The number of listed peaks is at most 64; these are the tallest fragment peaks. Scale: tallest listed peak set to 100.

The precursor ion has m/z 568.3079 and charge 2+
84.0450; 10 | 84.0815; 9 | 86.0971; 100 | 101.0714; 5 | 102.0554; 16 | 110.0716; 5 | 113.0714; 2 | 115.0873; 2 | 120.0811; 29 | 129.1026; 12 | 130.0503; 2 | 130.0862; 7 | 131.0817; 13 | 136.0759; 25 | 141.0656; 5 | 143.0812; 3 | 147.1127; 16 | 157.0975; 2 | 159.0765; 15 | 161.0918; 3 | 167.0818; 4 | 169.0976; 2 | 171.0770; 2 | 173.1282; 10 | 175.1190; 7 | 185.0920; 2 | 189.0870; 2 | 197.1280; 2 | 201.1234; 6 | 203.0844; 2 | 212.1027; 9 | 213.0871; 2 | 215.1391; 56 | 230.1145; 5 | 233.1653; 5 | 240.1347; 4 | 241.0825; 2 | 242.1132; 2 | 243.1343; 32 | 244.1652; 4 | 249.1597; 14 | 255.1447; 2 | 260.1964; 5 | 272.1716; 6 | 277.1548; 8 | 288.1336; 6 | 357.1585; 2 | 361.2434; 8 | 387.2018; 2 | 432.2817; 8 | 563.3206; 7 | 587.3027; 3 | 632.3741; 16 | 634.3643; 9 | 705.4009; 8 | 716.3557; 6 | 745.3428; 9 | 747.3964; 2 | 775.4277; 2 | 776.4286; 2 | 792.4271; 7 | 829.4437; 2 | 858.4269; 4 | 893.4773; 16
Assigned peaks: 147.1127 -> y1 +K | 260.1964 -> y2 +I | 361.2434 -> y3 +T | 432.2817 -> y4 +A | 563.3206 -> y5 +M | 634.3643 -> y6 +A | 705.4009 -> y7 +A | 792.4271 -> y8 +S | 893.4773 -> y9 +T | 243.1343 -> b2 +LE | 129.1026 -> y1-H2O | 130.0862 -> y1-NH3 | 215.1391 -> a2 | 115.0873 -> internal AA-CO | 131.0817 -> internal SA-CO | 141.0656 -> internal SA-H2O | 143.0812 -> internal AA | 159.0765 -> internal SA | 161.0918 -> internal TS-CO | 171.0770 -> internal TS-H2O | 189.0870 -> internal TS | 203.0844 -> internal AM | 212.1027 -> internal SAA-H2O | 230.1145 -> internal SAA | 84.0450 -> immonium E-H2O | 84.0815 -> immonium K-NH3 | 86.0971 -> immonium L/I | 102.0554 -> immonium E
Candidate: LETSAAMATIK (99%)
Modified residues: none
Elemental formula: C48H86N12O17S
Theoretical neutral mass: 1134.5955 Da
Bonds covered: 9 of 10
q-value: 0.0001
Source protein: DJ-1/PfpI domain-containing protein (PANT1444_LOCUS17454, A0A7S0NBL2)
Protein positions: 98-108
Protein's organism: Phaeocystis antarctica
Measured neutral mass: 1134.601 Da

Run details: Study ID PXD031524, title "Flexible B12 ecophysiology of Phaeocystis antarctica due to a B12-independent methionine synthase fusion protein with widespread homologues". Material from Phaeocystis antarctica was analysed. The enzyme used for digestion was trypsin. The spectra were recorded on Q Exactive.